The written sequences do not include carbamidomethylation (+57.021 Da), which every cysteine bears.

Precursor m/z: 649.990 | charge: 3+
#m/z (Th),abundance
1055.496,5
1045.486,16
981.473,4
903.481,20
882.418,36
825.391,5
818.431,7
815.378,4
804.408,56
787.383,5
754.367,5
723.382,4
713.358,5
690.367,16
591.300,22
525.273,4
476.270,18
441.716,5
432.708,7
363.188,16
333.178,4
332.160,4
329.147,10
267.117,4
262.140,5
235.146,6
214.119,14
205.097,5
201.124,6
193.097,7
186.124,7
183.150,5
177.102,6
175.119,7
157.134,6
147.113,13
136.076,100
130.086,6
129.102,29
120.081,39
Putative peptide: M[Oxidation]FKPSFAGYVNVDLTDK
Est. probability: 0.99
Also possible: n/a
Modified residues: oxidation on M1; Chemical formula: C89H134N20O27S; Calculated mass: 1946.9448 Da; Intensity explained: 86%; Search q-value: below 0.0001; Organism: Solanum lycopersicum; Stretches of unproven order: M1-F6
Peak annotations:
120.081  immonium F
129.102  y1-H2O
130.086  y1-NH3
136.076  immonium Y
147.113  y1
186.124  internal VN-CO
214.119  internal VN
262.140  y2
267.117  a2
329.147  internal NVD
332.160  internal PSF
363.188  y3
432.708  b8-H2O++
441.716  b8++
476.270  y4
591.300  y5
690.367  y6
754.367  b6
787.383  y7-NH3
804.408  y7
818.431  y15-H2O++
825.391  b7
882.418  b8
903.481  y8
1045.486  b9

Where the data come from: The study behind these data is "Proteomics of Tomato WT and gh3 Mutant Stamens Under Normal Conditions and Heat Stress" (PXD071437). The sample comes from Solanum lycopersicum. Recorded for this sample: strain: Micro-Tom; material: stamens from 10 mm floral buds. Peptides were generated by digestion with trypsin. The measurements were made on Q Exactive.